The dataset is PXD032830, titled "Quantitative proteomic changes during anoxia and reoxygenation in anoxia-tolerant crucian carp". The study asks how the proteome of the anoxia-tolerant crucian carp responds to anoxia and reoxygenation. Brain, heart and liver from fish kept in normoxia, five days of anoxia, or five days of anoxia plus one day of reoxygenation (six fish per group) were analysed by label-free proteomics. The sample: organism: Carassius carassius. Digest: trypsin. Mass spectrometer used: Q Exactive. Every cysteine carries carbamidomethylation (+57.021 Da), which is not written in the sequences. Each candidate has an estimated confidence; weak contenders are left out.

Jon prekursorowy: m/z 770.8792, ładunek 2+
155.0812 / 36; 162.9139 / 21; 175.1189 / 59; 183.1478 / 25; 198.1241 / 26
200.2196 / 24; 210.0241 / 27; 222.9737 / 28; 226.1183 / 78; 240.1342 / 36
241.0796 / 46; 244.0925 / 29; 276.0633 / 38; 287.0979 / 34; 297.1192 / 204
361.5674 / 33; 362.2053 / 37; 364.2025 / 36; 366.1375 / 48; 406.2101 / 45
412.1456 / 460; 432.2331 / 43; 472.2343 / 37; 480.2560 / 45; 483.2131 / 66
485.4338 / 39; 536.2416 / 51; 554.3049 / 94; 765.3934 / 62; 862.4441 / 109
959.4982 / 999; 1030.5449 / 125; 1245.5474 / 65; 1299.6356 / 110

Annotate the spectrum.
y1 +R (175.1189); y5 (554.3049); y7 +PN (765.3934); y8 +P (862.4441); y9 +P (959.4982); y9++ (480.2560); y10 +A (1030.5449); b3 +(-17.03)-QGQ (297.1192); b4 +D (412.1456); int PG (155.0812); int PQ-CO (198.1241); int PQ (226.1183); int QD (244.0925); int PPPN (406.2101)

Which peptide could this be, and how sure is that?
1. (-17.03)-QGQDVAPPPNPGPQR: confident

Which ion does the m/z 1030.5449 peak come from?
The ion y10 gives the peak at m/z 1030.5449; it corresponds to the last 10 residues (APPPNPGPQR), charge 1+.

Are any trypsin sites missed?
None.